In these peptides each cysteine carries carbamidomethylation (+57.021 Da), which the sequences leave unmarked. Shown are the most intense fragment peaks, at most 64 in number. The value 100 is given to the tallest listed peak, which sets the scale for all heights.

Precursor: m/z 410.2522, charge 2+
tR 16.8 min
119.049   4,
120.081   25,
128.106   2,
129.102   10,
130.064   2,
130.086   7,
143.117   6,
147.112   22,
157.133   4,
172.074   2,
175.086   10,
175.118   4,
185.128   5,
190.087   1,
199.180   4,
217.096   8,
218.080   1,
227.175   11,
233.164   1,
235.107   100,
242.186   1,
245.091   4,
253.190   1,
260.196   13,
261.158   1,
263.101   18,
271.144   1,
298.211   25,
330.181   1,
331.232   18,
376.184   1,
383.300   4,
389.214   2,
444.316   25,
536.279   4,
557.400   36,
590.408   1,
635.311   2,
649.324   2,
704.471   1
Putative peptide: DFLLAIK
Confidence in the match: 0.99
PTMs: none
Formula: C40H66N8O10
Matched intensity: 85%
Backbone bonds with an ion: 6 of 6
Species: Dictyostelium discoideum
Stretches of unproven order: none
Fragment ions: 120.081 is immonium F; 129.102 is y1-H2O; 130.086 is y1-NH3; 147.112 is y1; 157.133 is LA-CO internal; 185.128 is LA internal; 199.180 is LL-CO internal; 227.175 is LL internal; 233.164 is FL-CO internal; 235.107 is a2; 242.186 is y2-H2O; 245.091 is b2-H2O; 260.196 is y2; 261.158 is FL internal; 263.101 is b2; 298.211 is LLA internal; 331.232 is y3; 376.184 is b3; 444.316 is y4; 557.400 is y5; 704.471 is y6

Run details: The study covers Dictyostelium discoideum and Salmonella enterica subsp. enterica serovar Typhimurium str. 14028S. The sample: fraction: gel slice 4. Protease: trypsin. Fragmentation: HCD; instrument: Q Exactive.